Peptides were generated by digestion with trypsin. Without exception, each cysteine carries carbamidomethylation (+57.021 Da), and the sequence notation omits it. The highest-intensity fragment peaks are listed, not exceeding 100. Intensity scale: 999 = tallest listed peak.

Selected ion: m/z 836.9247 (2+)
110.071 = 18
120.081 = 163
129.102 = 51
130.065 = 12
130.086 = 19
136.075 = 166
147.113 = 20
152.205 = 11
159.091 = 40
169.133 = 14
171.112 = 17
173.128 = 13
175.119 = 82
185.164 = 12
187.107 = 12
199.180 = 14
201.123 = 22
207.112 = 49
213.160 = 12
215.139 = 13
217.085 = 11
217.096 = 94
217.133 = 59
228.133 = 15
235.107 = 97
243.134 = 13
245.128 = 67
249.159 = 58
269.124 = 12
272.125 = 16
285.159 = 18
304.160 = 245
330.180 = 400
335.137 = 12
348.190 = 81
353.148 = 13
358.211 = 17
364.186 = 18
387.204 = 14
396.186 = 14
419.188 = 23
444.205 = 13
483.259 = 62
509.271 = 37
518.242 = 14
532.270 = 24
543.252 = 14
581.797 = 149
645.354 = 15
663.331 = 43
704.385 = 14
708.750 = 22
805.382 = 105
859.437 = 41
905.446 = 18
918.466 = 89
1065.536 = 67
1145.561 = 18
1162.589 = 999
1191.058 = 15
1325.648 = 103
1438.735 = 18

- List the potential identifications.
  FSLYPFLCLLDER
Conf.: 99%
Other contenders: none in contention

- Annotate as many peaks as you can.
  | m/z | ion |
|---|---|
| 1162.589 | y9 |
| 330.180 | b3-H2O |
| 304.160 | y2 |
| 136.075 | immonium Y |
| 120.081 | immonium F |
| 581.797 | y9++ |
| 805.382 | y6 |
| 1325.648 | y10 |
| 235.107 | b2 |
| 217.096 | b2-H2O |
| 918.466 | y7 |
| 175.119 | y1 |
| 348.190 | b3 |
| 1065.536 | y8 |
| 245.128 | internal PF |
| 217.133 | internal PF-CO |
| 207.112 | a2 |
| 663.331 | y10++ |
| 532.270 | y4 |
| 419.188 | y3 |
| 201.123 | internal SL |
| 1438.735 | y11 |
| 1145.561 | y9-NH3 |
| 364.186 | internal SLY |
| 358.211 | internal PFL |
| 645.354 | y5 |
| 387.204 | internal LCL |
| 518.242 | internal PFLC |
| 173.128 | internal SL-CO |

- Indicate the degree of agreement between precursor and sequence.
  The theoretical m/z is 836.9238, which gives an error of +1.1 ppm.

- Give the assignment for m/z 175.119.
  The peak at m/z 175.119 belongs to y1, i.e. the last residue (R), charge 1+.

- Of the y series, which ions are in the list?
  y1, y2, y3, y4, y5, y6, y7, y8, y9, y10 and y11.

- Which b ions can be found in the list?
  b2 and b3.